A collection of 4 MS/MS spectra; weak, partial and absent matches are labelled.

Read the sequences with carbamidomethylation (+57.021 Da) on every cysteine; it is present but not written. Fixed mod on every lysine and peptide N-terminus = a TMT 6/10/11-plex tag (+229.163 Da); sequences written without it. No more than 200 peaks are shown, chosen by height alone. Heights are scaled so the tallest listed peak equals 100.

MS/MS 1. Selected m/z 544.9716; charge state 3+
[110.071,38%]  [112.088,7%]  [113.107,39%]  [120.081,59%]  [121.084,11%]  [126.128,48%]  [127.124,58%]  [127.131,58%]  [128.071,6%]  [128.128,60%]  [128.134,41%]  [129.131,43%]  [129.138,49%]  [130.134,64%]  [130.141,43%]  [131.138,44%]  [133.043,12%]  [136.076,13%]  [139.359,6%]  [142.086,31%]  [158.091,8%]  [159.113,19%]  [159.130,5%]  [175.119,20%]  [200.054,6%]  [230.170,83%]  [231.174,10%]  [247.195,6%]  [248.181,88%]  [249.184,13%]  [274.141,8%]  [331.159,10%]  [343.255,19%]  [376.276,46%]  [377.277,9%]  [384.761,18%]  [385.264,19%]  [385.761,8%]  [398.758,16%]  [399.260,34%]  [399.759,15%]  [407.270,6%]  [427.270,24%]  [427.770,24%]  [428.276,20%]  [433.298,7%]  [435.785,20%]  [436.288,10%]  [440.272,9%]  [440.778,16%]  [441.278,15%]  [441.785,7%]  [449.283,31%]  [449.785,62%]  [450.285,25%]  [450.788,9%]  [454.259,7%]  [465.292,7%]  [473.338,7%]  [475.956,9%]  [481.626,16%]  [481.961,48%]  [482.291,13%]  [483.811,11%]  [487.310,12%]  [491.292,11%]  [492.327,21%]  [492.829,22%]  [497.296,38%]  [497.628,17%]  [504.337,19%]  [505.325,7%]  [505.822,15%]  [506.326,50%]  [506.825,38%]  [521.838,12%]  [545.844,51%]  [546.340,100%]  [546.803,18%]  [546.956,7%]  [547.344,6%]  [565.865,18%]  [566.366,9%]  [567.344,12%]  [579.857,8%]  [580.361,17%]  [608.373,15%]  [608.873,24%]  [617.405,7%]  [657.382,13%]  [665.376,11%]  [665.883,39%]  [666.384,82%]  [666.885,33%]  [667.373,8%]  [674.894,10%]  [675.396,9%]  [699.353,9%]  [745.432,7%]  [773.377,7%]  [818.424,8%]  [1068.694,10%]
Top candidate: unidentified
Precursor neutral mass: 1631.893 Da

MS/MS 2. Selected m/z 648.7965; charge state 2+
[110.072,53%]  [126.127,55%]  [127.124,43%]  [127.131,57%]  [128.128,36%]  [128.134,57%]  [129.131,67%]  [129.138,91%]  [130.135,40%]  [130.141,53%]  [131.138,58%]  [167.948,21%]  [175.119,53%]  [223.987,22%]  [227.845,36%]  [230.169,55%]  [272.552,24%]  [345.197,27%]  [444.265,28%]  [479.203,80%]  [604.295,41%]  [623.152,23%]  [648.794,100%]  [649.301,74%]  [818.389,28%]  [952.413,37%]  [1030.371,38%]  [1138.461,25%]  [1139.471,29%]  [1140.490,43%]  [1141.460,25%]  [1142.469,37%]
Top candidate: DVCVDGSCR
Conf.: 85%
Next best: other (15%)
Calculated monoisotopic mass: 1295.5801 Da; Matched intensity: 72%; Bond coverage: 5 of 8; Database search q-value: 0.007; Precursor neutral mass: 1295.578 Da
Fragment assignments:
- 126.127: reporter
- 127.124: reporter
- 127.131: reporter
- 128.128: reporter
- 128.134: reporter
- 129.131: reporter
- 129.138: reporter
- 130.135: reporter
- 130.141: reporter
- 131.138: reporter
- 175.119: y1
- 230.169: intact tag
- 345.197: b1
- 444.265: b2
- 479.203: y4
- 604.295: b3
- 648.794: precursor(2+)
- 649.301: precursor(2+) 13C
- 818.389: b5

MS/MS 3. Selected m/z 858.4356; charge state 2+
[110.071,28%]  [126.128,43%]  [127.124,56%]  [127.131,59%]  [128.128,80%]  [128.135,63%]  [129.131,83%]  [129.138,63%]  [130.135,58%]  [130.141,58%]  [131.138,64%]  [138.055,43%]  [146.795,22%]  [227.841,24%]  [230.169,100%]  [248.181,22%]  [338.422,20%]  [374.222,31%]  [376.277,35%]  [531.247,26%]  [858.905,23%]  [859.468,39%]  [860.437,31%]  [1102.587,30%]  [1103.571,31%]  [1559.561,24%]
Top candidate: no confident match
Precursor neutral mass: 1714.857 Da

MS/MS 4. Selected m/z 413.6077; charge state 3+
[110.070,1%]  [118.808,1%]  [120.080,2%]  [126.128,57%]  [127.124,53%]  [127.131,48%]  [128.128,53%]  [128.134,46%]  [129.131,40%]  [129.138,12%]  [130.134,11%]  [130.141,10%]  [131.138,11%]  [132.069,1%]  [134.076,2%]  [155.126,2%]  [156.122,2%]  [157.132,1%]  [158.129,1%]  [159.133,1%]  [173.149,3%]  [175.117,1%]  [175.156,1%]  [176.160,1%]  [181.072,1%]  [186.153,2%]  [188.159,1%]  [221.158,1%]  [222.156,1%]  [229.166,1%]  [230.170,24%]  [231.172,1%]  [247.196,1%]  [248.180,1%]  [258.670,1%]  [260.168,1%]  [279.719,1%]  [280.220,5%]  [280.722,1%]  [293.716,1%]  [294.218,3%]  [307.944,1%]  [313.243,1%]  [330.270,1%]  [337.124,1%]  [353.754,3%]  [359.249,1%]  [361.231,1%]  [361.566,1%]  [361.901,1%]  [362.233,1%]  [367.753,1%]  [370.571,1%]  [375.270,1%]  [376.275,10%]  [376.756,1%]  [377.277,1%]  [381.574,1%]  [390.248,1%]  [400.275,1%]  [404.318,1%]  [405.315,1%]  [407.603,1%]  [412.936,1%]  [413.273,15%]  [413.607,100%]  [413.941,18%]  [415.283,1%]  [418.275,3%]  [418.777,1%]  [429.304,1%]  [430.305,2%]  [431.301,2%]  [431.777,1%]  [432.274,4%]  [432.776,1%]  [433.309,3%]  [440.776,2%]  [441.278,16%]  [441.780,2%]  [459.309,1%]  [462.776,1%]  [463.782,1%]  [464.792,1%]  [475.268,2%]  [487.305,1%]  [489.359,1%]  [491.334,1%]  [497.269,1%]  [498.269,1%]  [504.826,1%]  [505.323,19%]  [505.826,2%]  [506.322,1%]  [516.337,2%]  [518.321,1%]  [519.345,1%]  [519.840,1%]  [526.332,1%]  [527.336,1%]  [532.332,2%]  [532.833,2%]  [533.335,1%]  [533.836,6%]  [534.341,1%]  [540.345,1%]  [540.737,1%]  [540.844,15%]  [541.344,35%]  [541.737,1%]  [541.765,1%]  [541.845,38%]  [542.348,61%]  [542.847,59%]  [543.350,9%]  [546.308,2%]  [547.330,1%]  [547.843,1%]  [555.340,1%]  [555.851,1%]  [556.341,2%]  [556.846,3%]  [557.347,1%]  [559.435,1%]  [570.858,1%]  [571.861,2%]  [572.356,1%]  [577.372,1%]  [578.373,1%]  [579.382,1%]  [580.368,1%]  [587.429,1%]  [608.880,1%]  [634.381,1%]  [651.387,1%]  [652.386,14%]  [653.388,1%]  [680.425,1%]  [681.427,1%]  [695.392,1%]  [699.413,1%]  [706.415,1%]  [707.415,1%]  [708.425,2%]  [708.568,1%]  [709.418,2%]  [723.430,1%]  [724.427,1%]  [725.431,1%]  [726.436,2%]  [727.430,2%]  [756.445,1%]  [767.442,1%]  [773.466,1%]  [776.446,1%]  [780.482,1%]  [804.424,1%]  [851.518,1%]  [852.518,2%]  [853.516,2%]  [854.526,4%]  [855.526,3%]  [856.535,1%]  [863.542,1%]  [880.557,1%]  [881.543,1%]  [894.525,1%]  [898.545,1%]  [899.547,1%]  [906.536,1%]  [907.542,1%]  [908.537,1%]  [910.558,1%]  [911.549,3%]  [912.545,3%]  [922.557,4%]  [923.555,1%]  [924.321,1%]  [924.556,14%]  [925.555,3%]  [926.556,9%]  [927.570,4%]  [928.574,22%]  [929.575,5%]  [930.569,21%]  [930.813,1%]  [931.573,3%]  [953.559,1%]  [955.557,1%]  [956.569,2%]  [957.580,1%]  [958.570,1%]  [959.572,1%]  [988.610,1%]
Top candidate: unassigned
Precursor neutral mass: 1237.801 Da

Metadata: Biological source: Homo sapiens. The study characterizes the vitreous proteome and phosphoproteome of patients with idiopathic epiretinal membrane, compared with patients with idiopathic macular hole as controls, to find fibrosis-related biomarkers and therapeutic targets. Samples were TMT-labelled and pooled, with parallel reaction monitoring used for verification. The sample: material: vitreous humor. Cleavage enzyme: trypsin. Acquired on Orbitrap Exploris 480 with HCD.